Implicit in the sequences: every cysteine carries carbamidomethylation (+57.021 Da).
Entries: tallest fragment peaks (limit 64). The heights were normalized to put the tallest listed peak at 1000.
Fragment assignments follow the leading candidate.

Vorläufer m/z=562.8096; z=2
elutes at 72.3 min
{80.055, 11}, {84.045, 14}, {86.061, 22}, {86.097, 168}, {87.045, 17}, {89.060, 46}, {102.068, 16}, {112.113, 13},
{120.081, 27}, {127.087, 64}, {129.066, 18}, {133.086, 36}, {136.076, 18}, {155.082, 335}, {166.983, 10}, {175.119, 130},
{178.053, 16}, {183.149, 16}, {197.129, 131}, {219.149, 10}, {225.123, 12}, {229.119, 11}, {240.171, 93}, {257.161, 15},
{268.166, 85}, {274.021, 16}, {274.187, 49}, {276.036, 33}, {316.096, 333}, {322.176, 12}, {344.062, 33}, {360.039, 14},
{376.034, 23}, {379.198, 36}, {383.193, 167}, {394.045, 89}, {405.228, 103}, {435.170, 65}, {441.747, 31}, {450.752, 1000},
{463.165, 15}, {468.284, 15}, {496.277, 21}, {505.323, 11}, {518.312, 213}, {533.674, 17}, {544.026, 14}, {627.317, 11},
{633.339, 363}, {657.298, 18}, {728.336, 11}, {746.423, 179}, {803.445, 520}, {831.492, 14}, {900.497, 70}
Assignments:
ion	m/z
y8++	450.752
y7	803.445
y5	633.339
int(PG)	155.082
y4	518.312
y6	746.423
imm(L/I)	86.097
int(PGLD)	383.193
a2	197.129
y1	175.119
y3	405.228
int(IPG)	268.166
y8	900.497
int(PG-CO)	127.087
y2	274.187
b4	379.198
y8-H2O++	441.747
int(PGLDL)	496.277
y2-NH3	257.161
a1	84.045
b3	322.176
b2	225.123
int(PGLDLM)	627.317
int(LD)	229.119
Possible identities:
1) (-17.03)-QIPGLDLMVR	0.99
Chemical formula: C50H85N13O14S | Monoisotopic mass: 1123.6060 Da | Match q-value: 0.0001 | Taxon: Synechocystis sp. | Order not fixed by the main ion series: Q1-I2

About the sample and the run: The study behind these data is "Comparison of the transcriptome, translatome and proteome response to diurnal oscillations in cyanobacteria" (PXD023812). Biological source: Synechocystis sp. PCC 6803 substr. GT-I. Conditions of this sample: strain: PCC 6803 substrain GT-I; material: cells; medium: BG-11; setting: turbidostat photobioreactor, artificial day-night light regime, 7% CO2. Proteins were digested with trypsin. Fragmentation was carried out by HCD, with Q Exactive HF as the instrument.